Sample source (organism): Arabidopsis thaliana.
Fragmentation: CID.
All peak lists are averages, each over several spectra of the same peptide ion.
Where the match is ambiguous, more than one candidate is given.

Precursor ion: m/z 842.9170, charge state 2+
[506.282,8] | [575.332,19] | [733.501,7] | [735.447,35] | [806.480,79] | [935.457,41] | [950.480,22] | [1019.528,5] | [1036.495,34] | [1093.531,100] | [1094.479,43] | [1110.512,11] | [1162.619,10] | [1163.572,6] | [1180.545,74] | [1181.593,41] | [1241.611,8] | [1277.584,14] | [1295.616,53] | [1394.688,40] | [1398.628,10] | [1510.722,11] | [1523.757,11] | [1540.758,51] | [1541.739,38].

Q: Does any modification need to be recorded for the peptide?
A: Yes, this peptide carries an iTRAQ 4-plex tag on the N-terminus and carbamidomethylation on C9.

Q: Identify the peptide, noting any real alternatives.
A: (+144.10)-FVNSGTEAC(+57.02)MGVLR
Confidence: 99%

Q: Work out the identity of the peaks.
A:
575.332: y(5)
935.457: y(8)
1036.495: y(9)
1093.531: y(10)
1180.545: y(11)
950.480: b(8)
1110.512: b(9)
1510.722: b(13)
1277.584: y(12)-NH3

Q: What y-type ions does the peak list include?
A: y5, y8, y9, y10 and y11.